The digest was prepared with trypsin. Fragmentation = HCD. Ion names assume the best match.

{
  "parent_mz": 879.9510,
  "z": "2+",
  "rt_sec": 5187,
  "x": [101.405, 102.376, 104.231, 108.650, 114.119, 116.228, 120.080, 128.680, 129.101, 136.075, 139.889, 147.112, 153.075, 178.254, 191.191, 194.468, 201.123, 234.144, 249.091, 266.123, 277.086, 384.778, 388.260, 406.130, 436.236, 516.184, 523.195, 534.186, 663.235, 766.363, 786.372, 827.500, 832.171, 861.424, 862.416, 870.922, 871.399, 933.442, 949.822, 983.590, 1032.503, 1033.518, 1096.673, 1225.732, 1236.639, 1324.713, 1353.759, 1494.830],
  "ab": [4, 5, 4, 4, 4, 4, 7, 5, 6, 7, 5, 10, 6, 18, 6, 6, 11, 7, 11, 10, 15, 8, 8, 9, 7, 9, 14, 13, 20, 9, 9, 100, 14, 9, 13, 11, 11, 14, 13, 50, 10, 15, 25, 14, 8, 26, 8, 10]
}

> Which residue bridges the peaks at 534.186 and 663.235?
The spacing of 129.049 matches glutamate (E), whose residue mass is 129.043.

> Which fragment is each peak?
147.11 (y1 +K), 388.26 (y4 +AGI), 827.50 (y9), 983.59 (y11 +GV), 1096.67 (y12 +I), 1225.73 (y13 +E), 1353.76 (y14 +Q), 277.09 (b2 +M[+15.9949]E), 406.13 (b3 +E), 534.19 (b4 +Q), 663.24 (b5 +E), 129.10 (y1-H2O), 516.18 (b4-H2O), 249.09 (a2), 201.12 (internal-SL)

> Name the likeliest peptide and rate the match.
- M[+15.9949]EEQEIGVPAASLAGIK [0.99]

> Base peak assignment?
It is y9 at m/z 827.500: the last 9 residues (PAASLAGIK), charge 1+.

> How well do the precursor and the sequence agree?
The calculated m/z comes out at 879.9508, for an error of +0.3 ppm.

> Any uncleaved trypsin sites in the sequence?
None present.

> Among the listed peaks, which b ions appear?
b2, b3, b4 and b5.